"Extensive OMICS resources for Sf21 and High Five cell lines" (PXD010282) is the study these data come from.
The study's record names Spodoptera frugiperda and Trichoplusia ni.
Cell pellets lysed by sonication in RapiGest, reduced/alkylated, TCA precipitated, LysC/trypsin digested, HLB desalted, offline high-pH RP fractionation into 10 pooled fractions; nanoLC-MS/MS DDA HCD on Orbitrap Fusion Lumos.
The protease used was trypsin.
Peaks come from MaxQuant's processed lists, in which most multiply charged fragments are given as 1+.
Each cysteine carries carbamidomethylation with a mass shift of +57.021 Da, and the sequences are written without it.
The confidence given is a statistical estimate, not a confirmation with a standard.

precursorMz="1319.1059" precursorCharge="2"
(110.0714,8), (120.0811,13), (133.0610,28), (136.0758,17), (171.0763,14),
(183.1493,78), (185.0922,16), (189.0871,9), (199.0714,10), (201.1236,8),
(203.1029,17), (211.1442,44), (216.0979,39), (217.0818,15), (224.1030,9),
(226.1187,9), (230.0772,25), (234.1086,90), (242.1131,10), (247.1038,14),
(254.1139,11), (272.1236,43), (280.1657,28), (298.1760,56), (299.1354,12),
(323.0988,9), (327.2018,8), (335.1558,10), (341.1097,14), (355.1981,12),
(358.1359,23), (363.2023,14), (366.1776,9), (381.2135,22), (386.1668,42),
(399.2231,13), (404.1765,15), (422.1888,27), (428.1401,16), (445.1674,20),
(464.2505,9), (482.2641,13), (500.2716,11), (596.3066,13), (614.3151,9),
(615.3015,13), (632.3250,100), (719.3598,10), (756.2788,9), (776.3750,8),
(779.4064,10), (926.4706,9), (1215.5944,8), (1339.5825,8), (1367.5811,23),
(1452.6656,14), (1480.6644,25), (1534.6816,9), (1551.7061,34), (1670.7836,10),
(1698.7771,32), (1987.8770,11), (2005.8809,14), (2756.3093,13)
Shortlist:
- DNQSGGDVTQIDHLAFYGSPISTTN - confident
PTMs: none | Molecular formula: C112H169N31O43 | Theoretical neutral mass: 2636.1991 Da | Mass error: -0.7 ppm | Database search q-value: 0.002 | Precursor neutral mass: 2636.197 Da | Specificity: one end was not made by the enzyme
Labelled peaks:
mz,ion
133.0610,y1 +N
234.1086,y2 +T
335.1558,y3 +T
422.1888,y4 +S
632.3250,y6 +PI
719.3598,y7 +S
776.3750,y8 +G
230.0772,b2 +DN
358.1359,b3 +Q
445.1674,b4 +S
1367.5811,b13
1480.6644,b14 +L
1551.7061,b15 +A
1698.7771,b16 +F
2005.8809,b19 +YGS
216.0979,y2-H2O
217.0818,y2-NH3
404.1765,y4-H2O
614.3151,y6-H2O
615.3015,y6-NH3
341.1097,b3-NH3
428.1401,b4-NH3
756.2788,b8-NH3
1534.6816,b15-NH3
1987.8770,b19-H2O
1339.5825,a13
1452.6656,a14
1670.7836,a16
171.0763,int ST-H2O
183.1493,int PI-CO
185.0922,int SP
189.0871,int ST
201.1236,int VT
203.1029,int TT
211.1442,int PI
224.1030,int GSP-H2O
242.1131,int GSP
272.1236,int GDV
280.1657,int SPI-H2O
298.1760,int SPI
355.1981,int GSPI
366.1776,int IDH
399.2231,int PIST
500.2716,int PISTT
110.0714,Imm-H
120.0811,Imm-F
136.0758,Imm-Y